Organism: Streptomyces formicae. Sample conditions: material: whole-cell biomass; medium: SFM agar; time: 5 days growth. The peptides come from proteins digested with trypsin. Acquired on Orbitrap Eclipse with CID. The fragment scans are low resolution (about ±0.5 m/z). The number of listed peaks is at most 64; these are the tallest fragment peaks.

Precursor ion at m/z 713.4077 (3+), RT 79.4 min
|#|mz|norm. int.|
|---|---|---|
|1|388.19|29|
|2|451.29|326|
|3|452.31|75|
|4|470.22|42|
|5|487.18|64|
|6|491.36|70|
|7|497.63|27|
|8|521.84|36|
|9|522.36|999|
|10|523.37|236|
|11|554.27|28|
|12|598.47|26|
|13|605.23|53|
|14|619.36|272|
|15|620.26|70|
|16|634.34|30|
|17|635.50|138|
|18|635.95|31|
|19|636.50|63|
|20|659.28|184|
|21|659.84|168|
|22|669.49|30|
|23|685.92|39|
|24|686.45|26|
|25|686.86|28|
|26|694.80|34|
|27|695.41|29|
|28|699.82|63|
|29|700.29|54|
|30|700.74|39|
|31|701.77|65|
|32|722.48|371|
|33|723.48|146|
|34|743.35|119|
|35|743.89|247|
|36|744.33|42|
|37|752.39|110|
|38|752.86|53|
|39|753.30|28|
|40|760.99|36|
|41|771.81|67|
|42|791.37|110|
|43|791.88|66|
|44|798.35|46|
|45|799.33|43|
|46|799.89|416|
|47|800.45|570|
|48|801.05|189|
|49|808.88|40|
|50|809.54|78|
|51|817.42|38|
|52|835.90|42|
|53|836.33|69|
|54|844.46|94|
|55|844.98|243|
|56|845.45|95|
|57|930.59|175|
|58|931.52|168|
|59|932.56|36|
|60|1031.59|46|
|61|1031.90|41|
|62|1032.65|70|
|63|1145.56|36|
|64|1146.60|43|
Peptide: [TMTpro]-WGAPTITNDGVSIAK[TMTpro] (confidence 99%)
Molecular formula: C84[13C]14H158N20[15N]4O28
Precursor error: -0.7 ppm
Explained intensity: 53%
Bonds covered: 11 of 14
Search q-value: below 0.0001
Measured neutral mass: 2137.201 Da
Residues whose order the peaks leave open: G2-A3, P4-T5, D9-G10
Ion assignments:
  451.29 y1
  452.31 y1 iso1
  491.36 b1
  522.36 y2
  523.37 y2 iso1
  619.36 b3
  620.26 b3 iso1
  635.50 y3
  659.28 b10 2+
  722.48 y4
  723.48 y4 iso1
  743.35 b12-H2O 2+
  752.39 b12 2+
  799.89 b13-H2O 2+
  817.42 b5
  844.46 b14 2+
  930.59 b6
  1031.59 b7
  1145.56 b8